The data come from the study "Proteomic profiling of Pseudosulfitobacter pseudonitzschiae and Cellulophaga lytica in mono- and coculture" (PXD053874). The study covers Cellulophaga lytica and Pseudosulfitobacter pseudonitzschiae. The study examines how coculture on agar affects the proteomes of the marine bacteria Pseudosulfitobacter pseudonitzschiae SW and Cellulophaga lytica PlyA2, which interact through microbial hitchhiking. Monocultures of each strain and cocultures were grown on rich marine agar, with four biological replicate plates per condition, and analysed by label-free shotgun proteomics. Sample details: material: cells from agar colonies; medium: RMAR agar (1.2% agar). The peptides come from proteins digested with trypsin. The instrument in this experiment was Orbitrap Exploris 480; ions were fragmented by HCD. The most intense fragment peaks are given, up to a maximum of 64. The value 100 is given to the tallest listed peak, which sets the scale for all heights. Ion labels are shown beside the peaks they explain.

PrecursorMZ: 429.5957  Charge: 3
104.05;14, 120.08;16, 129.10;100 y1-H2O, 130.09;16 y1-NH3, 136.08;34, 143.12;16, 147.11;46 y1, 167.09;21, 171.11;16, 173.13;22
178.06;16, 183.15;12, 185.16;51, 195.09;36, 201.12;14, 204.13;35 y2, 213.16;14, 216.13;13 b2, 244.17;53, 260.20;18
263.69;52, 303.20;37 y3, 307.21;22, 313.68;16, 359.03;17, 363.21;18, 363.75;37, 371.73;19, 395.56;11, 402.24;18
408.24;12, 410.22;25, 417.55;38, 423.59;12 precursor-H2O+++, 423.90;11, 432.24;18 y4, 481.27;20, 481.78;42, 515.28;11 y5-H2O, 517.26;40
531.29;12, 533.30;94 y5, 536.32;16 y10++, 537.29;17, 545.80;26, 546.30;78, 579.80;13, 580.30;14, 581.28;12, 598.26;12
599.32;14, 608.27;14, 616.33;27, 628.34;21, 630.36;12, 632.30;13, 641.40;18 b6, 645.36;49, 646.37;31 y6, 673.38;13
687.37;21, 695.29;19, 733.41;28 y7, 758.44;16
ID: SKKPISITEVGK, confident, 99%
Formula: C57H103N15O18 | Share of listed intensity explained: 29% | Bonds covered: 8 of 11 | From protein: Transcriptional regulator, LysR family (Celly_2508, F0RI44) | Protein positions: 51-62 | Organism: Cellulophaga lytica | Measured neutral mass: 1285.765 Da